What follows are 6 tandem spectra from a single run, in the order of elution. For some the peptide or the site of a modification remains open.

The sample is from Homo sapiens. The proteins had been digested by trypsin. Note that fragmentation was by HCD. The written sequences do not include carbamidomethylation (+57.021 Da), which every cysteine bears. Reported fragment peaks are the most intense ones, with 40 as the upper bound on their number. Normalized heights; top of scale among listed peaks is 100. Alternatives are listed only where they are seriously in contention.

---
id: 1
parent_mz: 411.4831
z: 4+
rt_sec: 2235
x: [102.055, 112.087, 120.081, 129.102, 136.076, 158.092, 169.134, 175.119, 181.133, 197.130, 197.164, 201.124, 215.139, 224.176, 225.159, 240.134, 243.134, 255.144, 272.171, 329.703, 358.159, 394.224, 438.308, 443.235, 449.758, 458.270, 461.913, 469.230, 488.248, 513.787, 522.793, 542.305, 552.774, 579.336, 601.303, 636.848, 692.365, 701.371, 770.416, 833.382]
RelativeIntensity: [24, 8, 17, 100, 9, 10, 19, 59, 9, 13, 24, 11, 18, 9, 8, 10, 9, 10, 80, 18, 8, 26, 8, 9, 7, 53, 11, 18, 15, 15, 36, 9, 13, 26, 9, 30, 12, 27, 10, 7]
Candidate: KIEDLEKEVVRER
Match confidence: confident, 99%
Theoretical neutral mass: 1641.9050 Da
Precursor mass error: -1.0 ppm
Interpreted peaks:
102.055,E immonium
112.087,R-NH3 immonium
158.092,y1-NH3+
175.119,y1+
215.139,int. IE-CO
224.176,b2-H2O+
225.159,b2-NH3+
243.134,int. IE
329.703,y5++
358.159,int. IED
394.224,y6++
443.235,y3-NH3+
449.758,y7-NH3++
458.270,y7++
469.230,b4-NH3+
513.787,y8-H2O++
522.793,y8++
542.305,y4-NH3+
579.336,y9++
636.848,y10++
692.365,y11-H2O++
701.371,y11++
770.416,y6-NH3+

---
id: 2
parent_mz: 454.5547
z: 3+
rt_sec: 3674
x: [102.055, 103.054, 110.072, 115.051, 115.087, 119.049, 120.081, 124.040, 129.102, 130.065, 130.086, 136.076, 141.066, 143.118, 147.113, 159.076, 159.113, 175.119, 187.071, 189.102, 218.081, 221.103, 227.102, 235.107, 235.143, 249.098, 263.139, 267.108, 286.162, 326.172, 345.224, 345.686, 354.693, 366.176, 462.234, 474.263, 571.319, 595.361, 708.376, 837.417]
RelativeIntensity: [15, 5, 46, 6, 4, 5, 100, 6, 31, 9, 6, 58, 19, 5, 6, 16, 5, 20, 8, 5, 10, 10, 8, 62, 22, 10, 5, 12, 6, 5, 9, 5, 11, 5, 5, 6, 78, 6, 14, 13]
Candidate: N[Deamidated]FYVEHPEVAR
Match confidence: confident, 98%
Theoretical neutral mass: 1360.6412 Da
Precursor mass error: +0.8 ppm
Interpreted peaks:
102.055,E immonium
110.072,H immonium
120.081,F immonium
136.076,Y immonium
175.119,y1+
227.102,int. PE
235.107,a2+
235.143,int. YV-CO
249.098,int. EH-H2O
263.139,int. YV
267.108,int. EH
286.162,y5++
326.172,int. PEV
345.224,y3+
345.686,y6-H2O++
354.693,y6++
366.176,int. VEH
474.263,y4+
571.319,y5+
708.376,y6+
837.417,y7+

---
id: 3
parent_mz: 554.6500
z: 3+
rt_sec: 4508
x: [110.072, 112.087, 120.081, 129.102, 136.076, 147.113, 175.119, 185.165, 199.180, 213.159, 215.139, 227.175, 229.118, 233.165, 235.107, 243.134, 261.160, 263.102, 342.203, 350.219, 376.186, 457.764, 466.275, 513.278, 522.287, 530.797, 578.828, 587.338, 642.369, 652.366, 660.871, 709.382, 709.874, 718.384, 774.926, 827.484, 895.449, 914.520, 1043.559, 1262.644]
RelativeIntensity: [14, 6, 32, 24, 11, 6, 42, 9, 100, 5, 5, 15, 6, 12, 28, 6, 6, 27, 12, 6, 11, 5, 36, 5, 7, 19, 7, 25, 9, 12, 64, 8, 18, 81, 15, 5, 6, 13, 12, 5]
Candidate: LIDFLESGKTNLRR
Match confidence: confident, 99%
Theoretical neutral mass: 1660.9261 Da
Precursor mass error: +1.3 ppm
Interpreted peaks:
112.087,R-NH3 immonium
120.081,F immonium
175.119,y1+
199.180,a2+
215.139,int. LE-CO
227.175,b2+
229.118,int. ID
233.165,int. FL-CO
235.107,int. DF-CO
243.134,int. LE
261.160,int. FL
263.102,int. DF
342.203,b3+
376.186,int. IDF
457.764,y8-NH3++
466.275,y8++
522.287,y9-NH3++
530.797,y9++
578.828,y10-NH3++
587.338,y10++
642.369,y5-NH3+
660.871,y11++
709.382,y12-H2O++
709.874,y12-NH3++
718.384,y12++
774.926,y13++
827.484,y7-NH3+
914.520,y8-NH3+
1043.559,y9-NH3+

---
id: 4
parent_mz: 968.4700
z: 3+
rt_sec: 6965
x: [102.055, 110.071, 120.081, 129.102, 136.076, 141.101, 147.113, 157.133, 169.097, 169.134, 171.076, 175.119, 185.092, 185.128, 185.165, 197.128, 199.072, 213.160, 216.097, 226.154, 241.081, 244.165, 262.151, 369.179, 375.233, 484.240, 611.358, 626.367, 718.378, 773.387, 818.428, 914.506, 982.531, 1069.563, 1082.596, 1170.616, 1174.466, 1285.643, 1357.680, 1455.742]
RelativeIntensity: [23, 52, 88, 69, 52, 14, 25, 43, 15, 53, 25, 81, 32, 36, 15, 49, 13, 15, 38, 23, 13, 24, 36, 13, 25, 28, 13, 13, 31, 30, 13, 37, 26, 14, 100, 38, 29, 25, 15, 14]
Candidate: ALN[Deamidated]TTDSSSSPSLADGIDTSGGGSIHVISR
Match confidence: leaning, 80%
Close rivals: ALNTTDSSSSPSLADGIDTSGGGSIHVISR with an M+1 precursor [doubtful, 10%]
Interpreted peaks for the leading candidate:
110.071,H immonium
157.133,a2+
175.119,y1+
185.128,b2+
262.151,y2+
375.233,y3+
484.240,b5-H2O+
611.358,y5+
982.531,y10+
1069.563,y11+
1170.616,y12+
1285.643,y13+
1455.742,y15+

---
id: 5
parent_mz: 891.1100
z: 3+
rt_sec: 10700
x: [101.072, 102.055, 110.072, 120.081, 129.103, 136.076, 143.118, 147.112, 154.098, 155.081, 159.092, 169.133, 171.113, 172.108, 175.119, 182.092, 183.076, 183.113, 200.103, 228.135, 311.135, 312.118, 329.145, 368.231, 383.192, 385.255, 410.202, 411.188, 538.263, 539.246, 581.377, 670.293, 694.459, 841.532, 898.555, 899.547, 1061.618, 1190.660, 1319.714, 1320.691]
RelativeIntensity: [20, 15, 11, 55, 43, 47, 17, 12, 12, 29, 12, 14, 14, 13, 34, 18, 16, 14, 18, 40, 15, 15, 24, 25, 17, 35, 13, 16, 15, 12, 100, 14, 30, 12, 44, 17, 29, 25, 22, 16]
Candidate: QAEVQMYVCNKEEYGFLPVPLR with an M+1 precursor
Match confidence: fairly confident, 90%
Theoretical neutral mass: 2669.2982 Da
Interpreted peaks:
101.072,a1+
102.055,E immonium
120.081,F immonium
136.076,Y immonium
172.108,a2+
175.119,y1+
182.092,b2-H2O+
183.076,b2-NH3+
200.103,b2+
228.135,int. VQ
311.135,b3-H2O+
312.118,b3-NH3+
329.145,b3+
368.231,y3-NH3+
385.255,y3+
410.202,b4-H2O+
411.188,b4-NH3+
538.263,b5-H2O+
539.246,b5-NH3+
581.377,y5+
670.293,b6-NH3+
694.459,y6+
841.532,y7+
898.555,y8+
1061.618,y9+
1190.660,y10+
1319.714,y11+

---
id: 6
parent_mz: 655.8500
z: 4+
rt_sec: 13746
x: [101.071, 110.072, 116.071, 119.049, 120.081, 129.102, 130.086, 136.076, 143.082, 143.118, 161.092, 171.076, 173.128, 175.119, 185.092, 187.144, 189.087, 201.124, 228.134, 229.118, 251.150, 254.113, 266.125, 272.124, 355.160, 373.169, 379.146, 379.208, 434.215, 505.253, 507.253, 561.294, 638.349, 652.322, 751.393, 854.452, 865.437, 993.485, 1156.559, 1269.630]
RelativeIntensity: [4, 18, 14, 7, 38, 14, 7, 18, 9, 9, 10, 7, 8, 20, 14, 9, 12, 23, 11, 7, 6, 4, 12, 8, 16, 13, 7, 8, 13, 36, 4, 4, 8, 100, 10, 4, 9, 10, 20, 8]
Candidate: STTTIGLVQALGAHLYQNVFACVR with an M+1 precursor
Match confidence: fairly confident, 90%
Theoretical neutral mass: 2618.3639 Da
Interpreted peaks:
101.071,Q immonium
110.072,H immonium
120.081,F immonium
136.076,Y immonium
161.092,a2+
171.076,b2-H2O+
175.119,y1+
189.087,b2+
228.134,int. VQ
251.150,int. HL
266.125,int. GAH
272.124,b3-H2O+
373.169,b4-H2O+
379.146,int. FAC
379.208,int. LGAH
434.215,y3+
505.253,y4+
561.294,b6+
652.322,y5+
751.393,y6+
865.437,y7+
993.485,y8+
1156.559,y9+
1269.630,y10+